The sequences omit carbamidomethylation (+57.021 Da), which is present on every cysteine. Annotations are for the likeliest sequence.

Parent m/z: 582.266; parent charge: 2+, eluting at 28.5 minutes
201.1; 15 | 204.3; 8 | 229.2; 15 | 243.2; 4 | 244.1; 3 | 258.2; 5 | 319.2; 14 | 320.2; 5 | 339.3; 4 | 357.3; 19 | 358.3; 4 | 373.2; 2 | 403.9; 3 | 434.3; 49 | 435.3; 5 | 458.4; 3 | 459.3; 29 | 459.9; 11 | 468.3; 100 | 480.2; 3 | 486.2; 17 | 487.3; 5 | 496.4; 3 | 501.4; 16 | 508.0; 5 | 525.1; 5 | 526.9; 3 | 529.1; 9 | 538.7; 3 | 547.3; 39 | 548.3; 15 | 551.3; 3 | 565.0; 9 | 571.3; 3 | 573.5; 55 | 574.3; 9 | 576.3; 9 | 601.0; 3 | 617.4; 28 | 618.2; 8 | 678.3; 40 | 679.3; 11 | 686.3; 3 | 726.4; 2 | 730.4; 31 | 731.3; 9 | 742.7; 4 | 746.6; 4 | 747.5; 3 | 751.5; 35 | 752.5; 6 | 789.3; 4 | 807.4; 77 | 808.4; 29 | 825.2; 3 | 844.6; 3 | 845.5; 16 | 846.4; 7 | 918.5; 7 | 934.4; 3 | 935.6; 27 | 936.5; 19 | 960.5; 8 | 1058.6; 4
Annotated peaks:
ion	m/z
y2	204.3
y3	319.2
y4	434.3
y5	547.3
y6	678.3
y7	807.4
y8	935.6
b2	229.2
b3	357.3
b4	486.2
b5	617.4
b6	730.4
b7	845.5
b8	960.5
y7-H2O	789.3
y8-NH3	918.5
y8-H2O^2	459.3
b3-H2O	339.3
a2	201.1
a4	458.4
y8^2 or b4-H2O	468.3
precursor-H2O^2	573.5
b3+i	358.3
y4+i	435.3
b4+i	487.3
y5+i	548.3
b5+i	618.2
y6+i	679.3
b6+i	731.3
y7+i	808.4
b7+i	846.4
y8+i	936.5
Sequence: DLQEMIDDGK
Estimated confidence: very strong, 99%
Runners-up: none
PTMs: none; Formula: C47H78N12O20S; Share of listed intensity explained: 79%; Protein match: 33 kDa chaperonin (hslO, A0ABT5UTP3); Neutral mass: 1162.517 Da; Residues whose order the peaks leave open: D1-L2, G9-K10

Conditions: Organism of origin: Eubacterium limosum. Experimental condition: strain: ATCC 8486; genome: CP019962.1; material: cells; treatment: gamma-butyrobetaine as growth substrate; dose: 50 mM; medium: defined anaerobic low salt medium. Protein digestion was performed with trypsin. The instrument used was Orbitrap Fusion. Fragment masses are of low resolution, good to about 0.5 m/z.